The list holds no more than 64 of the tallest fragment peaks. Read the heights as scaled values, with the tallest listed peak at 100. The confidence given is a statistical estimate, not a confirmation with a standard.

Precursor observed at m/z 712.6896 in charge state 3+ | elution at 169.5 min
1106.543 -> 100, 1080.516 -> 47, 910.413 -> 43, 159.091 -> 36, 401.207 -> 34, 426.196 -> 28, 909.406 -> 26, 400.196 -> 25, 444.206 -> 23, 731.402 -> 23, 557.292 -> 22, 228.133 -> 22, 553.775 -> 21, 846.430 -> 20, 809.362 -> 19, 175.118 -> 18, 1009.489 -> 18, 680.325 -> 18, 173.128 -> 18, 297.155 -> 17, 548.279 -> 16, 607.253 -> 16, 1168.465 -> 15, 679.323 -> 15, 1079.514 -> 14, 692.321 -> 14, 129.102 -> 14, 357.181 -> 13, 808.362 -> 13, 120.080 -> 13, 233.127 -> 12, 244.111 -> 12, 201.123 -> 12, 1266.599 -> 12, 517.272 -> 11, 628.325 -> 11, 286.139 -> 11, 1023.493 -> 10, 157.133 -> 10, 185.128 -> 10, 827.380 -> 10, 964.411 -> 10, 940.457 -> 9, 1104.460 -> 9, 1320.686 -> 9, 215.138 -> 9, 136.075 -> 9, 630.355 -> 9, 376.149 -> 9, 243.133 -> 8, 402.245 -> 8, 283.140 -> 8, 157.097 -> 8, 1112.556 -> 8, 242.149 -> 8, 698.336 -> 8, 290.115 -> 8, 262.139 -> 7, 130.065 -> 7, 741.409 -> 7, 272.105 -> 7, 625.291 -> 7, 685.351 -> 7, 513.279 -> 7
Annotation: 175.118: y1 +R; 402.245: y3 +QV; 517.272: y4 +D; 630.355: y5 +L; 731.402: y6 +T; 846.430: y7 +D; 1009.489: y8 +Y; 1106.543: y9 +P; 553.775: y9++; 1320.686: y11 +TL; 228.133: b2 +[+43.0058]-AL; 444.206: b4 +SE; 557.292: b5 +I; 628.325: b6 +A; 685.351: b7 +G; 297.155: b3-H2O; 426.196: b4-H2O; 242.149: internal IAG; 272.105: internal GMT-H2O; 290.115: internal GMT; 376.149: internal PYD; 136.075: Y immonium
Top candidate: [+43.0058]-ALSEIAGMTLPYDTLDQVR
Assignment confidence: high
Alternative assignments: nothing close
Modified residues: carbamylation on the N-terminus
Mass error: -4.6 ppm
From protein: NADH-ubiquinone oxidoreductase 75 kDa subunit, mitochondrial (NDUFS1, P28331)
Location: 625-643
Order not fixed by the main ion series: A1-L2, S3-E4, T9-L10, Q17-V18

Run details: This one is from Homo sapiens. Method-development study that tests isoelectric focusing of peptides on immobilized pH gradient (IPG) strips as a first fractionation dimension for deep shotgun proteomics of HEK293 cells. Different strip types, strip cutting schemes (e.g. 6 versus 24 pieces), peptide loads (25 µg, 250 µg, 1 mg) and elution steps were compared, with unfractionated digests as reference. Sample details: run type: fraction series; strain: HEK293; material: cells; dose: 1 mg peptide; fraction: 01. Proteolytic enzyme: trypsin. The technique used to fragment the peptides was HCD.